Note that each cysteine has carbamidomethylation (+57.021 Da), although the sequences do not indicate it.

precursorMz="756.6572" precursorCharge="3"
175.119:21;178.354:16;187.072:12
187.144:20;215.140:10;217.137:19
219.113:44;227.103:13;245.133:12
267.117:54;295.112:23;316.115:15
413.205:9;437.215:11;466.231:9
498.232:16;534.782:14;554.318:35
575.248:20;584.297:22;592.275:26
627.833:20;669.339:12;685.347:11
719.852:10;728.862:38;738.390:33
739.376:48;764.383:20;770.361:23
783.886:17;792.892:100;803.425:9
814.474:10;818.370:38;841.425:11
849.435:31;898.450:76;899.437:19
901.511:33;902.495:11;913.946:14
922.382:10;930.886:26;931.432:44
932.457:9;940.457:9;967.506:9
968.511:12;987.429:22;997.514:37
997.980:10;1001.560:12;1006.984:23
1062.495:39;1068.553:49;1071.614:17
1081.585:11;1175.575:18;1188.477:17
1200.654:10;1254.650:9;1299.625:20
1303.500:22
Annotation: [(175.119, "y1 +R"), (437.215, "y3 +FD"), (219.113, "y3++"), (770.361, "y5 +WF"), (1188.477, "y8 +CEE"), (1303.500, "y9 +D"), (930.886, "y15++"), (987.429, "y16++ +I"), (295.112, "b2 +YM"), (267.117, "a2")]
Best candidate: YMIGSGNNKDCEEWFFDR
Assignment confidence: very likely
Modifications: only the fixed ones; Chemical formula: C99H138N26O32S2; Share of listed intensity explained: 18%; Backbone bonds with an ion: 7 of 17

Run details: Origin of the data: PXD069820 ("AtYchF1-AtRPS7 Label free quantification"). The biological source of the sample is Arabidopsis thaliana. Recorded for this sample: material: whole seedlings; time: 11 days old. Digestion was done with trypsin. MS instrument: Orbitrap Fusion Lumos | fragmentation: HCD.